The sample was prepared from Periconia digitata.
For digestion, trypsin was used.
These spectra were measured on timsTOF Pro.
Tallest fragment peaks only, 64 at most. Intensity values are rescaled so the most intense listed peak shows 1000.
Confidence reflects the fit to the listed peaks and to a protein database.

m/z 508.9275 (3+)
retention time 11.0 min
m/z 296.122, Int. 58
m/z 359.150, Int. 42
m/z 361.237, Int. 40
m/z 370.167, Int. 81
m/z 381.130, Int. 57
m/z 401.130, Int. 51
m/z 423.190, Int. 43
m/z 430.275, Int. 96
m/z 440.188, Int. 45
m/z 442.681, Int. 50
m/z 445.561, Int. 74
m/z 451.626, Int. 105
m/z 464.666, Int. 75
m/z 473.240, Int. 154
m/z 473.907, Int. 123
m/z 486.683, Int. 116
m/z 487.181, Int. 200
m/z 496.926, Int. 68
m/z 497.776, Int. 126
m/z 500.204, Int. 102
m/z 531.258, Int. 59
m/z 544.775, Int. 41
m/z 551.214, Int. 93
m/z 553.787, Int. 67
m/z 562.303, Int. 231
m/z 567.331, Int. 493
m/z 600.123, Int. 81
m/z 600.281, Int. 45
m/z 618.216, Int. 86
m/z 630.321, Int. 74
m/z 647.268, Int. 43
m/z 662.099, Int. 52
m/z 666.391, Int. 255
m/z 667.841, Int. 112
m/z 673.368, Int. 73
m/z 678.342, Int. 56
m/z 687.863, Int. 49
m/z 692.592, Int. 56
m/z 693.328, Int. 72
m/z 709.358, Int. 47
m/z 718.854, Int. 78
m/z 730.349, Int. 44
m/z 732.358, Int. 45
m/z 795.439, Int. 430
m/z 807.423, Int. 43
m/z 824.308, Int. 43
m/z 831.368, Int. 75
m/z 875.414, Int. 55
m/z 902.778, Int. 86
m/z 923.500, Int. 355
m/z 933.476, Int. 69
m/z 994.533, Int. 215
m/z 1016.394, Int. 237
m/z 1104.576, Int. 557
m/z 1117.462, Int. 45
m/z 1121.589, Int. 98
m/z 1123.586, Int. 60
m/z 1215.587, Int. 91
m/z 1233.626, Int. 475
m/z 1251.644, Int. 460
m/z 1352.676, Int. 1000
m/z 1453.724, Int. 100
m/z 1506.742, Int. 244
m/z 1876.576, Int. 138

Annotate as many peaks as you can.
y4 (430.275) | y5 (567.331) | y6 (666.391) | y7 (795.439) | y8 (923.500) | y9 (994.533) | y9²⁺ (497.776) | y11 (1251.644) | y12 (1352.676) | y13 (1453.724) | y10-H2O (1104.576) | y11-H2O (1233.626) | y12-H2O²⁺ (667.841) | y13-NH3²⁺ (718.854)

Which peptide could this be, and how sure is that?
1. ATTEQAQEVHAAIR (prob. 0.99)

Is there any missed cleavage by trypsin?
None present.

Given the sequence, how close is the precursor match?
The calculated m/z is 508.9303, so the error is -5.6 ppm.